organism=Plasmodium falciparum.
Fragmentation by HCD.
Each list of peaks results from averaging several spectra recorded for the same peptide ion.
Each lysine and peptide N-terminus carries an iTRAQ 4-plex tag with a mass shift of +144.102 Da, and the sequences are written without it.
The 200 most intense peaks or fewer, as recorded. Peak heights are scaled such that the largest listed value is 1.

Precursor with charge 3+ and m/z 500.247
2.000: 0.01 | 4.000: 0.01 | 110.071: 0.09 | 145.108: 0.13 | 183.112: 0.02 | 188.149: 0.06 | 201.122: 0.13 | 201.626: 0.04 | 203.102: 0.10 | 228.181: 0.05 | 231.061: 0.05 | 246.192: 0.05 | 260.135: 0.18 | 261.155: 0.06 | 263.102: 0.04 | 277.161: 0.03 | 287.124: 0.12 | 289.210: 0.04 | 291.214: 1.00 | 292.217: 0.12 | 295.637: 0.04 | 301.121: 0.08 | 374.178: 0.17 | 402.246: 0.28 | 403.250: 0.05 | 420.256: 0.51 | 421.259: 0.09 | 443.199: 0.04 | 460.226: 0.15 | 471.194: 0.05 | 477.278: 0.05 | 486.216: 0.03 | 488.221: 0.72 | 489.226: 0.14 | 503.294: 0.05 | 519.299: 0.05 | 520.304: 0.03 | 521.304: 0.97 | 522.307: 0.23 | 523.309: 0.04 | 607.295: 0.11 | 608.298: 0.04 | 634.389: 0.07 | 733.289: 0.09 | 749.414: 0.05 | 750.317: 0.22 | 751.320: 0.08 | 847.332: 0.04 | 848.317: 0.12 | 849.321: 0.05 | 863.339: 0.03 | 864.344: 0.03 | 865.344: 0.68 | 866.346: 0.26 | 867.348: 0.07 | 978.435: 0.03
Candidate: DNNFDDITEK
Conf.: 99%
Formula: C58[13C]6H99N15[15N]2O24
Monoisotopic mass: 1497.7191 Da
Explained intensity: 84%
Cleavages seen: 8 of 9
Order taken from the database: F4-D5
Assignments: y1 (291.214); y2 (420.256); y3 (521.304); y3²⁺ (261.155); y4 (634.389); y5 (749.414); b1 (260.135); b2 (374.178); b3 (488.221); b5 (750.317); b6 (865.344); b7 (978.435); y2-H2O (402.246); y3-H2O (503.294); b3-NH3 (471.194); b5-NH3 (733.289); b6-H2O (847.332); b6-NH3 (848.317); a3 (460.226); int DD (231.061); int FD (263.102); cleaved tag (145.108); y1 13C (292.217); y2-H2O 13C (403.250); y2 13C (421.259); b3 13C (489.226); y3 13C (522.307); y3 13C2 (523.309); b5 13C (751.320); b6-NH3 13C (849.321); b6 13C (866.346); b6 13C2 (867.348)